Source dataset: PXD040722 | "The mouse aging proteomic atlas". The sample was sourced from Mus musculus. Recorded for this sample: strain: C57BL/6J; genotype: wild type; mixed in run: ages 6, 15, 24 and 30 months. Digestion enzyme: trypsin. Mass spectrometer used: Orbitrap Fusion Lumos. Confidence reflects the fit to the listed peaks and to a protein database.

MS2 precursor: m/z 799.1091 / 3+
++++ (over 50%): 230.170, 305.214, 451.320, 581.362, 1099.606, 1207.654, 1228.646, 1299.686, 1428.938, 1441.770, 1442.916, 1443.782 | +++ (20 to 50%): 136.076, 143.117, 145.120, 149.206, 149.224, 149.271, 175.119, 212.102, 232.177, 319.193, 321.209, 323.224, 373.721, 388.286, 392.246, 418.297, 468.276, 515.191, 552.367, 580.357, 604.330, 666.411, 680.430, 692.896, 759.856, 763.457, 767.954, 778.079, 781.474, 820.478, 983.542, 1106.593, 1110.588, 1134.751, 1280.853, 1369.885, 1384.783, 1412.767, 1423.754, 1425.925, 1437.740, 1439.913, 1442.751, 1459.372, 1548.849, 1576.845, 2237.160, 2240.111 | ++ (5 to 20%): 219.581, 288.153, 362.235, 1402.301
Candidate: [TMTpro]-LRPSPEDEAIYGPNTK[TMTpro]
Posterior probability: 0.99
Modified residues: a TMTpro tag on the N-terminus and a TMTpro tag on K16; Error: +0.6 ppm; Source protein: Tight junction protein 2 (Tjp2, Q9Z0U1); Residues: 476-491; Measured neutral mass: 2394.305 Da; Peptide ends: one end was not made by the enzyme; Residues whose order the peaks leave open: R2-D7
Peak labels:
| m/z | ion |
|---|---|
| 451.320 | y1 +K[TMTpro] |
| 552.367 | y2 +T |
| 666.411 | y3 +N |
| 763.457 | y4 +P |
| 820.478 | y5 +G |
| 983.542 | y6 +Y |
| 418.297 | b1 +[TMTpro]-L |
| 1099.606 | b7 |
| 1228.646 | b8 +E |
| 1299.686 | b9 +A |
| 1412.767 | b10 +I |
| 373.721 | y4-NH3^2+ |
| 136.076 | immonium Y |
| 305.214 | intact tag |